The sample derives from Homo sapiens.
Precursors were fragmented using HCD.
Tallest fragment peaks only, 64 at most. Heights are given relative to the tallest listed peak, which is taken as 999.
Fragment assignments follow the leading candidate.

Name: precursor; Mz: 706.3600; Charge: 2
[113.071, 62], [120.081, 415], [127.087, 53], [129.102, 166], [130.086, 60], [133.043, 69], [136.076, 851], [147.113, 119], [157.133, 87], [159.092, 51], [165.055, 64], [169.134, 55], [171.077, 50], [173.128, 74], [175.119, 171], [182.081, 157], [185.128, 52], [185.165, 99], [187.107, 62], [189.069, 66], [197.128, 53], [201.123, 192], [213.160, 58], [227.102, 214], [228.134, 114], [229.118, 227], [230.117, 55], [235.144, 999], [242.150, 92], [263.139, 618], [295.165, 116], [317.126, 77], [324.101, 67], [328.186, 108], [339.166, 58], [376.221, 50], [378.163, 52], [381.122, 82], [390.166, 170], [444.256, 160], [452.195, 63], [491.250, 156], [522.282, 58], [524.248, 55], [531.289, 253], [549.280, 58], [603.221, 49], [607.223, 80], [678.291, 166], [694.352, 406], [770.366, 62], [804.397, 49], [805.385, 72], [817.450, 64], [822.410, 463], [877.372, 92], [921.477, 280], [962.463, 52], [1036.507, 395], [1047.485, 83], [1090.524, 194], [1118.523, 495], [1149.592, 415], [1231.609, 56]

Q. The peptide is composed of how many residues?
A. The peptide is 12 residues long.

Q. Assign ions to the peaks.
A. {"175.119": "y1 +R", "444.256": "y4 +PTA", "531.289": "y5 +S", "694.352": "y6 +Y", "822.410": "y7 +Q", "921.477": "y8 +V", "1036.507": "y9 +D", "1149.592": "y10 +L", "263.139": "b2 +YV", "376.221": "b3 +L", "491.250": "b4 +D", "339.166": "y6-NH3²⁺", "804.397": "y7-H2O", "805.385": "y7-NH3", "235.144": "a2", "185.165": "int. VL-CO", "201.123": "int. LD-CO", "213.160": "int. VL", "228.134": "int. VQ", "229.118": "int. LD", "328.186": "int. VLD", "136.076": "imm Y"}

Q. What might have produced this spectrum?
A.
1) YVLDVQYSPTAR (highly likely, 90%)

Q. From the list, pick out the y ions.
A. y1, y4, y5, y6, y7, y8, y9 and y10.

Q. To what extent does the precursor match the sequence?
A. The calculated value is m/z 706.3644, and the resulting error is -6.3 ppm.